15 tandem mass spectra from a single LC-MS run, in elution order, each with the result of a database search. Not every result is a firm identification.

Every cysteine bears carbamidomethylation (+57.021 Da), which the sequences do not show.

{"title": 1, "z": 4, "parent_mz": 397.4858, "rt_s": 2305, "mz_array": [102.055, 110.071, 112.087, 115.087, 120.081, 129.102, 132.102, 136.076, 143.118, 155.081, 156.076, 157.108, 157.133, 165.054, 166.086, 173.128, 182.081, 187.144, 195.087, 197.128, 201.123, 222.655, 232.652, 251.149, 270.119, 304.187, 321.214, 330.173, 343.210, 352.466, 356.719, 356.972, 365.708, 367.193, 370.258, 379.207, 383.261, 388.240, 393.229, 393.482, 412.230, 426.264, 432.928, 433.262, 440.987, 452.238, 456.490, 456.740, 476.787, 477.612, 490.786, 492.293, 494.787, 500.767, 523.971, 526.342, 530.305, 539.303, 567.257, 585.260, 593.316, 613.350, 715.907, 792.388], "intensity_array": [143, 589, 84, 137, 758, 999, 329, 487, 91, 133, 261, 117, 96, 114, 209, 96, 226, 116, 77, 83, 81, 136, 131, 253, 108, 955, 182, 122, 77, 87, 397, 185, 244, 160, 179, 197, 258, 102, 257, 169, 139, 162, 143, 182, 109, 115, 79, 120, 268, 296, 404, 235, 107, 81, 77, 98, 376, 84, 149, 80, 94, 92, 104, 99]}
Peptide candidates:
* RPGTVALREIRRY	likely
Explained peaks:
- y1+, 182.081
- y4++, 304.187
- y12+++, 477.612
- b4+, 412.230
- b8++, 426.264
- b9++, 490.786
- y7-NH3++, 494.787
- y8-NH3++, 530.305
- p-NH3++++, 393.229
- imm. E, 102.055
- imm. R-NH3, 112.087
- imm. Y, 136.076
- p-NH3++++ isotope, 393.482

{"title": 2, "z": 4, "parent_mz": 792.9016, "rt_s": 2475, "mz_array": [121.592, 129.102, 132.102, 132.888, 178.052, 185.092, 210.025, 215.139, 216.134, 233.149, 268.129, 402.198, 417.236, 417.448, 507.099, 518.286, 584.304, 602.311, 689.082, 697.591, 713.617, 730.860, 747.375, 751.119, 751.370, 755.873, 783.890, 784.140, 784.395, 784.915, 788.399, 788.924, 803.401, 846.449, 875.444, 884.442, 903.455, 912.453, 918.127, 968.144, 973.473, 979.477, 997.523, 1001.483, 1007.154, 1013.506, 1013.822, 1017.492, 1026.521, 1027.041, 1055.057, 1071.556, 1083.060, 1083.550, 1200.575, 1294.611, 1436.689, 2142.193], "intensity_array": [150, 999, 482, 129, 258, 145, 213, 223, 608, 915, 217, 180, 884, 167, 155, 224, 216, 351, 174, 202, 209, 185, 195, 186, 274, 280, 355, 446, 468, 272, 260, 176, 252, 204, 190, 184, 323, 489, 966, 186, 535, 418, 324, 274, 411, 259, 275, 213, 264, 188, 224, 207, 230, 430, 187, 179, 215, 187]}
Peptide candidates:
* SKEGSIGGSGGSGGGGGGGLKPSITKQHSQTPSTL	probable
Order not fixed by the main ion series: S1-K2, E3-G4, S5-I6, G7-S9, G10-S12, G16-Q30, P32-S33
Explained peaks:
- y1+, 132.102
- y2+, 233.149
- y4+, 417.236
- y5+, 518.286
- y20++, 997.523
- y23++, 1083.060
- b2+, 216.134
- b4+, 402.198
- b6+, 602.311
- b9+, 803.401
- b30+++, 884.442
- b31+++, 918.127
- b33+++, 979.477
- y2-H2O+, 215.139
- b6-H2O+, 584.304
- b25-NH3++, 1013.506
- p-H2O++++, 788.399

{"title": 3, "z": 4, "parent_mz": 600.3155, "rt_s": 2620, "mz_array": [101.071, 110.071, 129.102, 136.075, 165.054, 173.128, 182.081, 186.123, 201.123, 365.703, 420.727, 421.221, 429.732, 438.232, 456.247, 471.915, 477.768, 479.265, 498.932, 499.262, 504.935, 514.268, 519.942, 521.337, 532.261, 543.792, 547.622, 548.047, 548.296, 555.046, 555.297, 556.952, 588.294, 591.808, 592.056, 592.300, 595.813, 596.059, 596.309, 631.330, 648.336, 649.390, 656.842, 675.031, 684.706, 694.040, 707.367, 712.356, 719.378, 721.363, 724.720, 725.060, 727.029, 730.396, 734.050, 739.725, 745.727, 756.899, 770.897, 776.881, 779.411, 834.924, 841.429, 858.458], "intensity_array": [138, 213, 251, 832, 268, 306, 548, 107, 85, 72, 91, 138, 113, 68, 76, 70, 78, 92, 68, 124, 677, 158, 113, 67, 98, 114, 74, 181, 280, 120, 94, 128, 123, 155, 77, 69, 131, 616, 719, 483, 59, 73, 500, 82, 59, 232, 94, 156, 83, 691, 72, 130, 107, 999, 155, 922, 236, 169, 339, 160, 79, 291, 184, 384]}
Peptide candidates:
* NVRSMPIRKDDEVQVVRGHY	confident
Order not fixed by the main ion series: N1-M5, P6-R8, K9-D11
Explained peaks:
- y1+, 182.081
- y4+, 532.261
- y5+, 631.330
- y6+, 730.396
- y6++, 365.703
- y7+, 858.458
- y7++, 429.732
- y8++, 479.265
- y9++, 543.792
- b5+, 588.294
- b8++, 477.768
- b11++, 656.842
- b11+++, 438.232
- b12++, 721.363
- b13++, 770.897
- b13+++, 514.268
- b14++, 834.924
- b14+++, 556.952
- b17+++, 675.031
- b18+++, 694.040
- b19+++, 739.725
- y7-NH3+, 841.429
- y7-NH3++, 421.221
- y10-H2O++, 592.300
- b12-H2O++, 712.356
- a2+, 186.123
- p-H2O++++, 595.813
- p-NH3++++, 596.059
- internal EVQV, 456.247
- imm. Q, 101.071
- imm. H, 110.071
- imm. Y, 136.075
- p-NH3++++ isotope, 596.309

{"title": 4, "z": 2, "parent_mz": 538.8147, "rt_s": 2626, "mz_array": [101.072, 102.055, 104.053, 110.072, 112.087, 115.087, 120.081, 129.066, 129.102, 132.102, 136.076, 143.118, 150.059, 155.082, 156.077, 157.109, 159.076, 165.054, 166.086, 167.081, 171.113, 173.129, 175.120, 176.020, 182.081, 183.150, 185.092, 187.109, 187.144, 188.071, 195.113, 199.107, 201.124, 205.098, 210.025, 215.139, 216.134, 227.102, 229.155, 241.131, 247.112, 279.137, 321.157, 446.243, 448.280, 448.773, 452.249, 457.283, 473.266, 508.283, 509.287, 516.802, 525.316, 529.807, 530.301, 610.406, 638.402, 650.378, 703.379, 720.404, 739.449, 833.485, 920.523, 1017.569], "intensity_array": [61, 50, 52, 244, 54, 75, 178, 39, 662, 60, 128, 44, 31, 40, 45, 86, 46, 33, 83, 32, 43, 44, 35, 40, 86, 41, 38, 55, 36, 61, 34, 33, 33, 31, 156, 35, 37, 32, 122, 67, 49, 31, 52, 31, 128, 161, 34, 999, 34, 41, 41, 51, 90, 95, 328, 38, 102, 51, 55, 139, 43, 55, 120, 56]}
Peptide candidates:
* RSIPAITRY	confident
Order not fixed by the main ion series: P4-A5
Explained peaks:
- y1+, 182.081
- y6+, 720.404
- y7+, 833.485
- y8+, 920.523
- b5+, 525.316
- b6+, 638.402
- b7+, 739.449
- b8++, 448.280
- y2-NH3+, 321.157
- y6-NH3+, 703.379
- y8-NH3++, 452.249
- b5-NH3+, 508.283
- a6+, 610.406
- p-H2O++, 529.807
- p-NH3++, 530.301
- imm. R-NH3, 112.087
- imm. Y, 136.076

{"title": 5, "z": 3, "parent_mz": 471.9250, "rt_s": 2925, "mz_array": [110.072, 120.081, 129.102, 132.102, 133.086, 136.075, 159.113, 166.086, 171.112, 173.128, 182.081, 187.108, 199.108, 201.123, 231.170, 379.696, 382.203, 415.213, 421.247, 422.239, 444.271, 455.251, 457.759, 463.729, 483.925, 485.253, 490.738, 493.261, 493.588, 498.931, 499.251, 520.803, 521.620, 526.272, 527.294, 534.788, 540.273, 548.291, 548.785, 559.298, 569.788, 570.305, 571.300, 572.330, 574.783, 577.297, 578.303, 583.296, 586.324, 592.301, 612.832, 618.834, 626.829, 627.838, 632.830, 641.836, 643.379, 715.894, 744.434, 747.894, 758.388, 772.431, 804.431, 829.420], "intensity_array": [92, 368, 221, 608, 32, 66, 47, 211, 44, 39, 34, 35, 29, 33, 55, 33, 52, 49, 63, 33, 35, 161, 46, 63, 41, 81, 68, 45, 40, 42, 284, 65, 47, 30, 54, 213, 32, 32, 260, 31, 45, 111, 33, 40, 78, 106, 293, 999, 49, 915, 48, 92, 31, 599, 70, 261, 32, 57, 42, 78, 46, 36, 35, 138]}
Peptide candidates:
* SRRHPEYAVSVL	probable
Order not fixed by the main ion series: S1-E6
Explained peaks:
- y1+, 132.102
- y2+, 231.170
- b6++, 382.203
- b7++, 463.729
- b8++, 499.251
- b9++, 548.785
- b10++, 592.301
- b11++, 641.836
- b8-NH3++, 490.738
- b9-NH3++, 540.273
- b10-H2O++, 583.296
- b11-H2O++, 632.830
- internal VS-CO, 159.113
- internal AV, 171.112
- internal VS, 187.108
- imm. H, 110.072
- imm. Y, 136.075

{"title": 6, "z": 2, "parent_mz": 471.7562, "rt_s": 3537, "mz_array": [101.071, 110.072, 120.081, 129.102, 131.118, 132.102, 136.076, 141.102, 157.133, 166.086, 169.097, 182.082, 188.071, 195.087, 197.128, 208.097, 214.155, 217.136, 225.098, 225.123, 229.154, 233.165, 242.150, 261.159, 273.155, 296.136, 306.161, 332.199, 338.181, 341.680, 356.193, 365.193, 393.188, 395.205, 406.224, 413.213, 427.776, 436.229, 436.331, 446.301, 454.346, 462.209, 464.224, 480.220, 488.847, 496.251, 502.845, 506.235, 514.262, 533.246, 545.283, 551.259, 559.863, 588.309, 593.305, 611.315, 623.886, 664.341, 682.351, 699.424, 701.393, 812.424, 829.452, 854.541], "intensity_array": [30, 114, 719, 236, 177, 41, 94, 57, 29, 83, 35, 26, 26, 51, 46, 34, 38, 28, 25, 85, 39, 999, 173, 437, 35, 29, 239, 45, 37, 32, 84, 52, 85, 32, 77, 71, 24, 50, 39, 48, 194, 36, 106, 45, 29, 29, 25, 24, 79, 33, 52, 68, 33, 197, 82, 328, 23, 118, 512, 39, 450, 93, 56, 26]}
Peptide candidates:
* FIAPTGHSL	confident
Order not fixed by the main ion series: F1-I2, H7-S8
Explained peaks:
- y1+, 132.102
- y3+, 356.193
- y4+, 413.213
- y5+, 514.262
- y6+, 611.315
- y6++, 306.161
- y7+, 682.351
- y7++, 341.680
- b2+, 261.159
- b3+, 332.199
- y3-H2O+, 338.181
- y4-H2O+, 395.205
- y5-H2O+, 496.251
- y6-H2O+, 593.305
- y7-H2O+, 664.341
- a2+, 233.165
- internal AP-CO, 141.102
- internal AP, 169.097
- internal GH, 195.087
- internal HS, 225.098
- internal TGH, 296.136
- internal PTGH, 393.188
- internal PTGHS, 480.220
- imm. H, 110.072
- imm. F, 120.081

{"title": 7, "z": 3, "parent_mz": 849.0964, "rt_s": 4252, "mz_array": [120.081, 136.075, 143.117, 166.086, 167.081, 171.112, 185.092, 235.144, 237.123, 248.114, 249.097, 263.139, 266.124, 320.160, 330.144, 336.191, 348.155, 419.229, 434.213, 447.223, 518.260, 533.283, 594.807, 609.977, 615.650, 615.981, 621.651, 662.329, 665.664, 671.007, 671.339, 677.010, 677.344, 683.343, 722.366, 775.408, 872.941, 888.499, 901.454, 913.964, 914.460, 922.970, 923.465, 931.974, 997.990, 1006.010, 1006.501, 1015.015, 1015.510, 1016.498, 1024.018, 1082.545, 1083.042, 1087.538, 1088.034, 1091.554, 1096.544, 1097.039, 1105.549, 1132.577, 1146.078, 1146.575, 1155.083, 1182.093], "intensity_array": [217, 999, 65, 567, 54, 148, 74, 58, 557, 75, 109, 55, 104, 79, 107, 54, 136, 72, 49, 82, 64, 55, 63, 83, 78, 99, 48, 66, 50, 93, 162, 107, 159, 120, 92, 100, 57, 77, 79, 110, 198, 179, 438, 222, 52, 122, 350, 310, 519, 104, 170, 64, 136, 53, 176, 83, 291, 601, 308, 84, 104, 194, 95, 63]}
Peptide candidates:
* QHGKVEIIANDQGNRTTPSYVAF	probable
Order not fixed by the main ion series: Q1-H2, G3-T17, P18-S19
Explained peaks:
- y1+, 166.086
- y2+, 237.123
- y3+, 336.191
- y6+, 683.343
- b2+, 266.124
- b17++, 931.974
- b19++, 1024.018
- b20++, 1105.549
- b21++, 1155.083
- b2-H2O+, 248.114
- b2-NH3+, 249.097
- b4-NH3+, 434.213
- b5-NH3+, 533.283
- b6-NH3+, 662.329
- b7-NH3+, 775.408
- b8-NH3+, 888.499
- b11-NH3++, 594.807
- b16-NH3++, 872.941
- b17-H2O++, 922.970
- b17-NH3++, 923.465
- b19-H2O++, 1015.015
- b19-NH3++, 1015.510
- b20-H2O++, 1096.544
- b20-NH3++, 1097.039
- b21-H2O++, 1146.078
- b21-NH3++, 1146.575
- b22-NH3++, 1182.093
- internal VA-CO, 143.117
- internal PS-H2O, 167.081
- internal VA, 171.112
- internal PS, 185.092
- internal YV-CO, 235.144
- internal YV, 263.139
- internal PSY-H2O, 330.144
- internal PSY, 348.155
- internal PSYV, 447.223
- internal PSYVA, 518.260
- imm. F, 120.081
- imm. Y, 136.075

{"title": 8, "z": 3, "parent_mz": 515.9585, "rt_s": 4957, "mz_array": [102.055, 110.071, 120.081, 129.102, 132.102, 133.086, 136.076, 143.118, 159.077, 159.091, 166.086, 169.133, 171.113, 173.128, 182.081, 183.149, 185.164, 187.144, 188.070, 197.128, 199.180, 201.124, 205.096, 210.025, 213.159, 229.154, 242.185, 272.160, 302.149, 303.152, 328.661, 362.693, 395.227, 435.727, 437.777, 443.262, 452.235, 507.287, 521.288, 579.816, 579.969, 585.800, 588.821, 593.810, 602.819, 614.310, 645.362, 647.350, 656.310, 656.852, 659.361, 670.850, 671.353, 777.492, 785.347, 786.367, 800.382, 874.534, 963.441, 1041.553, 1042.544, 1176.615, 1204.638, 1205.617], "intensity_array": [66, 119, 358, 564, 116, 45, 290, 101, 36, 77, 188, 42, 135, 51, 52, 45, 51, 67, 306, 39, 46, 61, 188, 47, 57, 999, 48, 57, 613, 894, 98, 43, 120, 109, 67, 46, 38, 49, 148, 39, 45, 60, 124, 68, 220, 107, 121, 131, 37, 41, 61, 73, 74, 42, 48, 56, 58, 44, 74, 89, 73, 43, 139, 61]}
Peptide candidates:
* LKTNREGLEYIPL	probable
Order not fixed by the main ion series: L1-K2, T3-E9
Explained peaks:
- y1+, 132.102
- y2+, 229.154
- b2+, 242.185
- b9++, 521.288
- b10+, 1204.638
- b10++, 602.819
- b11++, 659.361
- b10-H2O++, 593.810
- imm. E, 102.055
- imm. Y, 136.076

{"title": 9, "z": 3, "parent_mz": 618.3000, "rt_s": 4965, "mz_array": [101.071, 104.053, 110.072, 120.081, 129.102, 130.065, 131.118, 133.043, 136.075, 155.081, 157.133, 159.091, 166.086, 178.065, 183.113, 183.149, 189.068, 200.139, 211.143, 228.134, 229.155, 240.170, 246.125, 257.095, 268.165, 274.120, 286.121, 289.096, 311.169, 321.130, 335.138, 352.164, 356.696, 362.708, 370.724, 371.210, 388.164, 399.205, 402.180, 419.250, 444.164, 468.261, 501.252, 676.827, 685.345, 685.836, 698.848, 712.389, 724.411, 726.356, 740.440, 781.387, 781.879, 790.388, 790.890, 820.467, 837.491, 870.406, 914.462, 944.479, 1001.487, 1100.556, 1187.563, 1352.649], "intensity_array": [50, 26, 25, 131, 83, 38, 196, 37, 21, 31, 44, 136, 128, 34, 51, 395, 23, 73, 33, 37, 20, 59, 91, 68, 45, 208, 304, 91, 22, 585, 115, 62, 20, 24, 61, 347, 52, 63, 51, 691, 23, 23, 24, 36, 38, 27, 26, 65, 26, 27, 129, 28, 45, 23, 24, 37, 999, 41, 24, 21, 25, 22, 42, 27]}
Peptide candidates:
* LCQVAGDAKDKDISWF	probable
Order not fixed by the main ion series: A5-S14
Explained peaks:
- y1+, 166.086
- y2+, 352.164
- y12+, 1352.649
- y12++, 676.827
- y13++, 726.356
- y14++, 790.388
- y15++, 870.406
- b2+, 274.120
- b3+, 402.180
- b4+, 501.252
- y14-H2O++, 781.387
- y14-NH3++, 781.879
- b13-H2O++, 698.848
- a2+, 246.125
- imm. Q, 101.071
- imm. F, 120.081
- imm. C(cam), 133.043
- imm. W, 159.091
- y14++ isotope, 790.890
Another precursor seems to contribute: MGPIPPAVNARL, charge 2, m/z 618.35; its peaks: b2+ 189.068, b3+ 286.121, b4+ 399.205, y7+ 740.440, y8+ 837.491

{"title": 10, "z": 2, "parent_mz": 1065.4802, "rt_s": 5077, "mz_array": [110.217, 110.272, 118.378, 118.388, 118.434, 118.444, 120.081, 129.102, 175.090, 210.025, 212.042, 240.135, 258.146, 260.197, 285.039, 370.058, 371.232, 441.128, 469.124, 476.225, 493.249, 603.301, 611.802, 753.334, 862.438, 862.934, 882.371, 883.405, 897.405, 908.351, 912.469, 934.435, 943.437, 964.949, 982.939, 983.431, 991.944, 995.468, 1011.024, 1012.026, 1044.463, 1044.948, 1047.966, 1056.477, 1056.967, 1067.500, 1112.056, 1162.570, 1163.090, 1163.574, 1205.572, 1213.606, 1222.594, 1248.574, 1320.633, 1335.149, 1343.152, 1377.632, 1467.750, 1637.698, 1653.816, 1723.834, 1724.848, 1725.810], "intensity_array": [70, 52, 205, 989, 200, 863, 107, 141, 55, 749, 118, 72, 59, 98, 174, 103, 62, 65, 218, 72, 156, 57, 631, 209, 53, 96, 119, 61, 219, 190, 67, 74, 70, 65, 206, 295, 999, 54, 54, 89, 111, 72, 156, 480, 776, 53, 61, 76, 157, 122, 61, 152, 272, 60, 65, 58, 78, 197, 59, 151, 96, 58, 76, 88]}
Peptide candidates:
* AMGGGGGASFDRAIEMERGNF	probable
Order not fixed by the main ion series: A1-D11, R12-A13, M16-E17, G19-N20
Explained peaks:
- y4+, 493.249
- y6+, 753.334
- y7+, 882.371
- y8+, 995.468
- y10+, 1222.594
- y10++, 611.802
- b11+, 908.351
- b14+, 1248.574
- b15+, 1377.632
- b17+, 1637.698
- b18++, 897.405
- b20++, 982.939
- y4-NH3+, 476.225
- y10-NH3+, 1205.572
- a2+, 175.090
- p-H2O++, 1056.477
- p-NH3++, 1056.967
- imm. F, 120.081

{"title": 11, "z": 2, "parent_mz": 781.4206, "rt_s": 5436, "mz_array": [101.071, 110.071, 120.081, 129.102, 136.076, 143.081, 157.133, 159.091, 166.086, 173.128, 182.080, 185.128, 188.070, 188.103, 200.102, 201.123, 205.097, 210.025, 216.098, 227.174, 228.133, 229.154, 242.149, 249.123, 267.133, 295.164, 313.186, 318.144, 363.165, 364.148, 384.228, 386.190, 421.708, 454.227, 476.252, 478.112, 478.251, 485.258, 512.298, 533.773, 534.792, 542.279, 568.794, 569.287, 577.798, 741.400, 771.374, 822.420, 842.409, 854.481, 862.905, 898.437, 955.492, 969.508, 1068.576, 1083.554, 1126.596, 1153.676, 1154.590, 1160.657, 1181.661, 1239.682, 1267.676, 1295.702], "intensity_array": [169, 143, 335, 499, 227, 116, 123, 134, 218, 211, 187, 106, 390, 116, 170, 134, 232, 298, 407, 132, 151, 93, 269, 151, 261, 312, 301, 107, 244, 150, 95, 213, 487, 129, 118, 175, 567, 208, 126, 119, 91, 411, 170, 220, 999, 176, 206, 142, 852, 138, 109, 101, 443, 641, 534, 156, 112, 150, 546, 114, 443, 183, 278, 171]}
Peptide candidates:
* NRIQTQIDVINTF	confident
Order not fixed by the main ion series: N1-Q4, T5-Q6
Explained peaks:
- y1+, 166.086
- y2+, 267.133
- b4+, 512.298
- b6+, 741.400
- b7+, 854.481
- b8+, 969.508
- b8++, 485.258
- b9+, 1068.576
- b9++, 534.792
- b10+, 1181.661
- b11+, 1295.702
- y2-H2O+, 249.123
- y3-H2O+, 363.165
- y3-NH3+, 364.148
- y4-H2O+, 476.252
- imm. Q, 101.071
- imm. F, 120.081

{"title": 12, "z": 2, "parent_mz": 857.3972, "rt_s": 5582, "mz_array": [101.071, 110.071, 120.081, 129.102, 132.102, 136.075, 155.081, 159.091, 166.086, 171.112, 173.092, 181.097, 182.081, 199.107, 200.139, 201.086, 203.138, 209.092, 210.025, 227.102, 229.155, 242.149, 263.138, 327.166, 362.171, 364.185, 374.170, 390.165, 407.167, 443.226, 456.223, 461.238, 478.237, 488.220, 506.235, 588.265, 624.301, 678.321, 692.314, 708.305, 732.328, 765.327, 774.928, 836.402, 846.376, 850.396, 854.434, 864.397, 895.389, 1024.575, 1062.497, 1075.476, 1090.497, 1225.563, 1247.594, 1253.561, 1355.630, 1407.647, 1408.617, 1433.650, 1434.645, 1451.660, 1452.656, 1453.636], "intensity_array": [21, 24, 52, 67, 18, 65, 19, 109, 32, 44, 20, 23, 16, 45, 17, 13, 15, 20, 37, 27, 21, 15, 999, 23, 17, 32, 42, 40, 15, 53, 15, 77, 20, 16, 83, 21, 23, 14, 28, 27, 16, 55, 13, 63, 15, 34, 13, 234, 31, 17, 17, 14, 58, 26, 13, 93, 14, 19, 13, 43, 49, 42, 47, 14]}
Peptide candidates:
* TAWPDHGVPEYPTPF	confident
Order not fixed by the main ion series: T1-A2, D5-H6, P9-E10
Explained peaks:
- y1+, 166.086
- y2+, 263.138
- y3+, 364.185
- y4+, 461.238
- y5+, 624.301
- y7+, 850.396
- y12+, 1355.630
- y12++, 678.321
- b2+, 173.092
- b4+, 456.223
- b6+, 708.305
- b7+, 765.327
- b8+, 864.397
- b10+, 1090.497
- b11+, 1253.561
- b13+, 1451.660
- y4-H2O+, 443.226
- b2-H2O+, 155.081
- b13-H2O+, 1433.650
- a8+, 836.402
- a10+, 1062.497
- a11+, 1225.563
- internal PT-CO, 171.112
- internal PT-H2O, 181.097
- internal PT, 199.107
- internal PE-H2O, 209.092
- internal PE, 227.102
- internal YPT, 362.171
- internal PEY, 390.165
- internal PDHG, 407.167
- internal PDHGV, 506.235
- internal PEYPT, 588.265
- imm. H, 110.071
- imm. F, 120.081
- imm. Y, 136.075
- imm. W, 159.091
- b13-H2O+ isotope, 1434.645
- b13+ isotope, 1452.656

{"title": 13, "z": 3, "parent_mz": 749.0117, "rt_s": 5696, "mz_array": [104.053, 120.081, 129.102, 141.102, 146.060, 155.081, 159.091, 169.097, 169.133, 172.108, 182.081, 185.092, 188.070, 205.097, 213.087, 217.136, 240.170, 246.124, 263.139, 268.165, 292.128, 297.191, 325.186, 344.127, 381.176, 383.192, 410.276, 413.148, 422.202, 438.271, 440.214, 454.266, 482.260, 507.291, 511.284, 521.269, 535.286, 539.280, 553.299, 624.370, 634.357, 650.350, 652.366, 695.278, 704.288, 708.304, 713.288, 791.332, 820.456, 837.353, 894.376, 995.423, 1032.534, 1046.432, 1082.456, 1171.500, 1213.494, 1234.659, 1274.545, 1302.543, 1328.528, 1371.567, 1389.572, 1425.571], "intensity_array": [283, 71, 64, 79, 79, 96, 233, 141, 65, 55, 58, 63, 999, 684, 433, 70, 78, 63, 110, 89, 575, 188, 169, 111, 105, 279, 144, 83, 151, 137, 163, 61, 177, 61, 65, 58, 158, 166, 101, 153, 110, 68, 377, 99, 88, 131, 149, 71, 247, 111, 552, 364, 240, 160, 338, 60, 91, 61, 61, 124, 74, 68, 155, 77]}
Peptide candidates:
* IGPGIDVPAPDMSTGEREMSW	confident
Order not fixed by the main ion series: I1-P3, P8-A9, E16-M19
Explained peaks:
- y1+, 205.097
- y2+, 292.128
- y6+, 837.353
- y7+, 894.376
- y8+, 995.423
- y9+, 1082.456
- y10+, 1213.494
- y11+, 1328.528
- y12+, 1425.571
- y12++, 713.288
- b3+, 268.165
- b4+, 325.186
- b5+, 438.271
- b6+, 553.299
- b7+, 652.366
- b9+, 820.456
- b11+, 1032.534
- y12-H2O++, 704.288
- b6-H2O+, 535.286
- b7-H2O+, 634.357
- a3+, 240.170
- a4+, 297.191
- a5+, 410.276
- a7+, 624.370
- internal PA-CO, 141.102
- internal GP, 155.081
- internal PA, 169.097
- internal PD-CO, 185.092
- internal PD, 213.087
- internal PDM, 344.127
- internal PAPD, 381.176
- internal PGID, 383.192
- internal PGIDV, 482.260
- imm. M, 104.053
- imm. W, 159.091

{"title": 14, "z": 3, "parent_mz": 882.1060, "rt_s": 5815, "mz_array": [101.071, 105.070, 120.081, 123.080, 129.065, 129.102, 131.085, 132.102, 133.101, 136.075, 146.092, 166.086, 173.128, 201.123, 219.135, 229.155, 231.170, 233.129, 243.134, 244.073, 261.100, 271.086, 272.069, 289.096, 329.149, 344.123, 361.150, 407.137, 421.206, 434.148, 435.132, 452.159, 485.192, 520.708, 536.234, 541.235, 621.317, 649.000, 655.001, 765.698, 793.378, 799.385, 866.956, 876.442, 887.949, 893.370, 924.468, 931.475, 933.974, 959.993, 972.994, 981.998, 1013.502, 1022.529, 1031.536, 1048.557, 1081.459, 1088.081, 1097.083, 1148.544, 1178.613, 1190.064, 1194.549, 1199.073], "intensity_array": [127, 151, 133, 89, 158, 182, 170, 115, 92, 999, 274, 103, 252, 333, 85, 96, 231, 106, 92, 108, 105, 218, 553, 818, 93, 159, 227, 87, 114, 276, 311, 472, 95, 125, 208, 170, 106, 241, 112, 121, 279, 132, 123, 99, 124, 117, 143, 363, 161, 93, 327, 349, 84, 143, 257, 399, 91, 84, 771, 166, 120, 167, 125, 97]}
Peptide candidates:
* QCYPPPEDAAVKGRLVECLETVL	possible
Explained peaks:
- y1+, 132.102
- y2+, 231.170
- y19++, 1048.557
- y20++, 1097.083
- y21++, 1178.613
- b2+, 289.096
- b3+, 452.159
- y20-H2O++, 1088.081
- b2-H2O+, 271.086
- b2-NH3+, 272.069
- b3-H2O+, 434.148
- b3-NH3+, 435.132
- b20-NH3++, 1148.544
- a1+, 101.071
- a2+, 261.100
- internal TV-CO, 173.128
- internal TV, 201.123
- internal LE, 243.134
- internal PPPE, 421.206
- internal PPPED, 536.234
- imm. Y, 136.075

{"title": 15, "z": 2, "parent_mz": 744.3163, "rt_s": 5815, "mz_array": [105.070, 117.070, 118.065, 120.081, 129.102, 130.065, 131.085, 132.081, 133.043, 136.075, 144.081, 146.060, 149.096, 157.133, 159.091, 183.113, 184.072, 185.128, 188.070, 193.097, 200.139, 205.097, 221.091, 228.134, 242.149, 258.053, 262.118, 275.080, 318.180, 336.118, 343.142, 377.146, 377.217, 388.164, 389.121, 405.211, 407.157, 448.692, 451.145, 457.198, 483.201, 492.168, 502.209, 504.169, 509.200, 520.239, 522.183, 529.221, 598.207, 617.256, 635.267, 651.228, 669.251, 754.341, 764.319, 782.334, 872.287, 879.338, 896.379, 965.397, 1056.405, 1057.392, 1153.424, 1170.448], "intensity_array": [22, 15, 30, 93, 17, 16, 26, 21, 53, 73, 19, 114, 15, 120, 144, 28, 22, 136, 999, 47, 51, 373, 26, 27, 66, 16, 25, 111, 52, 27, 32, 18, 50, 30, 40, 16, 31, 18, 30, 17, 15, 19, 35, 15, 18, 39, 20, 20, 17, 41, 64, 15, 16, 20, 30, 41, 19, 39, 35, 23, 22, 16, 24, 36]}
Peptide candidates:
* LAGYDDFNCNIW	confident
Order not fixed by the main ion series: L1-A2
Explained peaks:
- y1+, 205.097
- y2+, 318.180
- b2+, 185.128
- b3+, 242.149
- b4+, 405.211
- b5+, 520.239
- b6+, 635.267
- b7+, 782.334
- b8+, 896.379
- b9+, 1056.405
- b10+, 1170.448
- b6-H2O+, 617.256
- b7-H2O+, 764.319
- b10-NH3+, 1153.424
- a2+, 157.133
- a4+, 377.217
- a7+, 754.341
- internal GYD, 336.118
- internal DFN, 377.146
- internal CNI, 388.164
- internal NCN, 389.121
- internal AGYD, 407.157
- internal GYDD, 451.145
- internal DDFN, 492.168
- internal NCNI, 502.209
- imm. F, 120.081
- imm. C(cam), 133.043
- imm. Y, 136.075
- imm. W, 159.091

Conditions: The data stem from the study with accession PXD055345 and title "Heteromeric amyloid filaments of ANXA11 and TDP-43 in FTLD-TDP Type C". The sample comes from Homo sapiens. Sample details: material: prefrontal cortex, sarkosyl-insoluble filament extract; clinical group: FTLD-TDP type C; extract: sarkosyl-insoluble, chymotrypsin digest; fraction: 4. The digest was prepared with chymotrypsin. The fragmentation method was HCD, and the measurements were made on Q Exactive Plus.